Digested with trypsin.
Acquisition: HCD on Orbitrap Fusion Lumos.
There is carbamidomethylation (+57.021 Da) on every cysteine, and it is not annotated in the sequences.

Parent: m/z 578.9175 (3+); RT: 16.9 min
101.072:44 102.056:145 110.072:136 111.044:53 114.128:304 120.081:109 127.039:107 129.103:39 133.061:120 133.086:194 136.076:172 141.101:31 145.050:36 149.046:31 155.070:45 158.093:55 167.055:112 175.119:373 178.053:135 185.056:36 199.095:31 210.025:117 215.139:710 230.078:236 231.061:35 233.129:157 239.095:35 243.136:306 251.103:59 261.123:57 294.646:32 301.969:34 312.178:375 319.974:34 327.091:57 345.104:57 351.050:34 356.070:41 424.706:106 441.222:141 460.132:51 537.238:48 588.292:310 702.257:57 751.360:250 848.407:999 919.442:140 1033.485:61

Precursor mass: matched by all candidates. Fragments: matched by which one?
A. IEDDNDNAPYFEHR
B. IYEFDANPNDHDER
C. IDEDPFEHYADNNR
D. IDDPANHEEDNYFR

Best fit: A
Ion matches (b and y): 12 for A, 1 for B, 1 for C and 1 for D.

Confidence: near certain
Identified fragments: y1 +R at 175.119 | y2 +H at 312.178 | y3 +E at 441.222 | y4 +F at 588.292 | y4 2+ at 294.646 | y5 +Y at 751.360 | y6 +P at 848.407 | y6 2+ at 424.706 | y7 +A at 919.442 | y8 +N at 1033.485 | b2 +IE at 243.136 | b6 at 702.257 | y1-NH3 at 158.093 | a2 at 215.139 | int(DN) at 230.078 | int(DD) at 231.061 | int(PY-CO) at 233.129 | int(PY) at 261.123 | int(DDN) at 345.104 | int(DDND) at 460.132 | int(PYFE) at 537.238 | imm. E at 102.056 | imm. H at 110.072 | imm. F at 120.081 | imm. Y at 136.076